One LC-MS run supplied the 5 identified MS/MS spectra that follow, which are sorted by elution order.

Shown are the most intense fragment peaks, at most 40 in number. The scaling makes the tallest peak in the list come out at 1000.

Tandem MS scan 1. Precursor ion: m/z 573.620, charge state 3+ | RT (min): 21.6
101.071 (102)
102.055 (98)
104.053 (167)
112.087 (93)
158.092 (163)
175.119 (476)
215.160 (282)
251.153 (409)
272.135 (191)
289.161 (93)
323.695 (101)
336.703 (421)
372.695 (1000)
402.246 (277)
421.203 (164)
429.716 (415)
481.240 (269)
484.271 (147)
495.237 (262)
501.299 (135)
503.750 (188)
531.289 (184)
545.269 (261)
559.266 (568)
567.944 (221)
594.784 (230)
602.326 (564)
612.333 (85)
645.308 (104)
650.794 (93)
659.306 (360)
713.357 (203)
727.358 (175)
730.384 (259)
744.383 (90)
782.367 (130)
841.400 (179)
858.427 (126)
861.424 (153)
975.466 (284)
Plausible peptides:
1. (tmt)-RDQDNMQAELNR, firm, 99%
Modifications: a TMT 6/10/11-plex tag on the N-terminus
Chemical formula: C65[13C]4H116N23[15N]O25S
Source protein: Kinesin-1 heavy chain (Kif5b, Q2PQA9)
Protein positions: 465-476
Organism: Rattus norvegicus
Order taken from the database: R1-D2, Q3-D4
Peak labels: 101.07 (Imm-Q), 102.06 (Imm-E), 104.05 (Imm-M), 112.09 (Imm-R-NH3), 158.09 (y1-NH3), 175.12 (y1), 251.15 (b2 2+), 272.14 (y2-NH3), 289.16 (y2), 372.70 (b4 2+), 402.25 (y3), 421.20 (b5-NH3 2+), 429.72 (b5 2+), 484.27 (b2-NH3), 495.24 (b6 2+), 501.30 (b2), 531.29 (y4), 559.27 (b7 2+), 567.94 (parent-NH3 3+), 594.78 (b8 2+), 602.33 (y5), 612.33 (b3-NH3), 650.79 (b9-NH3 2+), 659.31 (b9 2+), 713.36 (y6-NH3), 727.36 (b4-NH3), 730.38 (y6), 744.38 (b4), 841.40 (b5-NH3), 858.43 (b5), 861.42 (y7), 975.47 (y8)

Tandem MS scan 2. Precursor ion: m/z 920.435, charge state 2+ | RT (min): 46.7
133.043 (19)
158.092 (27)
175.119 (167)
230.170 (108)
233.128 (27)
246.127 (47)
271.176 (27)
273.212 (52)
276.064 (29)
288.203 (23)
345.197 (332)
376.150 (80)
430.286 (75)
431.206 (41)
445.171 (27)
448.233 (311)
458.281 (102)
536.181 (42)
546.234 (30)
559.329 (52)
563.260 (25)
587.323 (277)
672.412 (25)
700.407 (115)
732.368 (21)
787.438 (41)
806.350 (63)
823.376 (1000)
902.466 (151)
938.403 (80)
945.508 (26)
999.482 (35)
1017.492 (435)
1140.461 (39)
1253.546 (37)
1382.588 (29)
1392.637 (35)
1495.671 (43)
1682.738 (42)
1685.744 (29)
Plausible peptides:
1. (tmt)-DIELSDDPYDC(cam)IR, firm, 99%
Modifications: a TMT 6/10/11-plex tag on the N-terminus and carbamidomethylation on C11
Chemical formula: C75[13C]4H123N18[15N]O29S
Source protein: Ribosomal RNA-processing protein 42 (Exosc7, A0ABK0M8G9)
Protein positions: 179-191
Organism: Rattus norvegicus
Order taken from the database: P8-Y9
Peak labels: 133.04 (Imm-C(cam)), 158.09 (y1-NH3), 175.12 (y1), 230.17 (intact tag), 271.18 (y2-NH3), 276.06 (internal-DC(cam)), 288.20 (y2), 345.20 (b1), 376.15 (internal-DPY), 430.29 (a2), 431.21 (y3-NH3), 448.23 (y3), 458.28 (b2), 536.18 (internal-PYDC(cam)), 546.23 (y4-NH3), 559.33 (a3), 563.26 (y4), 587.32 (b3), 672.41 (a4), 700.41 (b4), 787.44 (b5), 806.35 (y6-NH3), 823.38 (y6), 902.47 (b6), 938.40 (y7), 999.48 (b7-H2O), 1017.49 (b7), 1140.46 (y9), 1253.55 (y10), 1382.59 (y11), 1392.64 (b10), 1495.67 (y12)

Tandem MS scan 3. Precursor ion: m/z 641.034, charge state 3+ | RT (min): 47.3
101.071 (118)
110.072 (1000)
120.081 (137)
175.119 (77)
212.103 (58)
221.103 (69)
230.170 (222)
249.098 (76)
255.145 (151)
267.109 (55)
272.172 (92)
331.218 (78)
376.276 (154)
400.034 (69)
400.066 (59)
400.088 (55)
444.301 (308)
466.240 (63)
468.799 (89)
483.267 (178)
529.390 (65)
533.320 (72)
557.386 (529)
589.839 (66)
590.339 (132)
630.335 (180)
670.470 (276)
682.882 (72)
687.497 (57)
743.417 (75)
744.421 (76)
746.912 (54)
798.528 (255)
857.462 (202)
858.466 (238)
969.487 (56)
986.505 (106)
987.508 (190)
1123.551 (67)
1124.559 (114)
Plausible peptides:
1. (tmt)-TIIIQHENIFPNPR, firm, 99%
Modifications: a TMT 6/10/11-plex tag on the N-terminus
Chemical formula: C85[13C]4H142N23[15N]O23
Order taken from the database: P11-N12
Peak labels: 101.07 (Imm-Q), 110.07 (Imm-H), 120.08 (Imm-F), 175.12 (y1), 212.10 (internal-PN), 230.17 (intact tag), 249.10 (internal-HE-H2O), 255.15 (y2-NH3), 267.11 (internal-HE), 272.17 (y2), 331.22 (b1), 444.30 (b2), 466.24 (y4-NH3), 483.27 (y4), 529.39 (a3), 557.39 (b3), 589.84 (b8 2+), 630.34 (y5), 670.47 (b4), 743.42 (y6), 798.53 (b5), 857.46 (y7), 969.49 (y8-NH3), 986.51 (y8)

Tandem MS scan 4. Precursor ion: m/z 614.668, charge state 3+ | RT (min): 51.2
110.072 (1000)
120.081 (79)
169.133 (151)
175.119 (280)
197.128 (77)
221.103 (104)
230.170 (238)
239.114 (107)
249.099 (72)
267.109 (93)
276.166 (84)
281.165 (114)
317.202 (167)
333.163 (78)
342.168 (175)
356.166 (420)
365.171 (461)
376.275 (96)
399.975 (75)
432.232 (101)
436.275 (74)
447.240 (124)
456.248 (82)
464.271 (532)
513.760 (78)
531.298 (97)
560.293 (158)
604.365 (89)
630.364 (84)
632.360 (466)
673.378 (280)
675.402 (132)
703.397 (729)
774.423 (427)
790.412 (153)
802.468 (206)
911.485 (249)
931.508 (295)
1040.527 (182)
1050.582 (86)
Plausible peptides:
1. (tmt)-SFPAAVEHTIQWAR, firm, 99%
Modifications: a TMT 6/10/11-plex tag on the N-terminus
Chemical formula: C82[13C]4H129N22[15N]O22
Source protein: Ubiquitin-like modifier activating enzyme 6 (Uba6, A0ABK0LTY5)
Protein positions: 893-906
Organism: Rattus norvegicus
Order taken from the database: P3-A4, W12-A13
Peak labels: 110.07 (Imm-H), 120.08 (Imm-F), 175.12 (y1), 221.10 (internal-HT-H2O), 230.17 (intact tag), 239.11 (internal-HT), 249.10 (internal-EH-H2O), 267.11 (internal-EH), 317.20 (b1), 432.23 (y3), 436.28 (a2), 447.24 (y7-H2O 2+), 456.25 (y7 2+), 464.27 (b2), 560.29 (y4), 604.37 (a4), 632.36 (b4), 673.38 (y5), 675.40 (a5), 703.40 (b5), 774.42 (y6), 790.41 (b12-NH3 2+), 802.47 (b6), 911.49 (y7), 931.51 (b7), 1040.53 (y8)

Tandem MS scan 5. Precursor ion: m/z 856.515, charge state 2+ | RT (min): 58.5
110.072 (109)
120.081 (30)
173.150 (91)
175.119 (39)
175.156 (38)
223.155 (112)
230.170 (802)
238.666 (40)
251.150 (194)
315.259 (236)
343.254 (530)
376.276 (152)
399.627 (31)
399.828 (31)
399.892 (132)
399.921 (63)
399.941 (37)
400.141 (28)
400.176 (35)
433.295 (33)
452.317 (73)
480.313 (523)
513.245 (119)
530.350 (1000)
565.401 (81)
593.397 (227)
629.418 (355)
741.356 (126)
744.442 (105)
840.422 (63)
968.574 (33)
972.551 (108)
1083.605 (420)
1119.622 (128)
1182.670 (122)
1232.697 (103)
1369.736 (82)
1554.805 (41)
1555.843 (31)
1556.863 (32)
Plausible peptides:
1. (tmt)-IHLFDIDVPGK(tmt), firm, 99%
Modifications: a TMT 6/10/11-plex tag on the N-terminus and a TMT 6/10/11-plex tag on K11
Chemical formula: C75[13C]8H132N16[15N]2O20
Source protein: Omega-amidase NIT2 (Nit2, Q497B0)
Protein positions: 113-123
Organism: Rattus norvegicus
Order taken from the database: D5-I6
Peak labels: 110.07 (Imm-H), 120.08 (Imm-F), 223.16 (internal-HL-CO), 230.17 (intact tag), 251.15 (internal-HL), 315.26 (a1), 343.25 (b1), 376.28 (y1), 433.30 (y2), 452.32 (a2), 480.31 (b2), 513.25 (internal-HLFD), 530.35 (y3), 565.40 (a3), 593.40 (b3), 629.42 (y4), 744.44 (y5), 968.57 (b6), 972.55 (y7), 1083.61 (b7), 1119.62 (y8), 1182.67 (b8), 1232.70 (y9)

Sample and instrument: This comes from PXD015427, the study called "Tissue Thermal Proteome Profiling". organism=Rattus norvegicus. Heated tissue or blood lysates processed with modified SP3, trypsin digestion, TMT10 labelling; shotgun LC-MS/MS on Q Exactive and Orbitrap Fusion Lumos. The proteins had been digested by trypsin. Acquired with HCD fragmentation.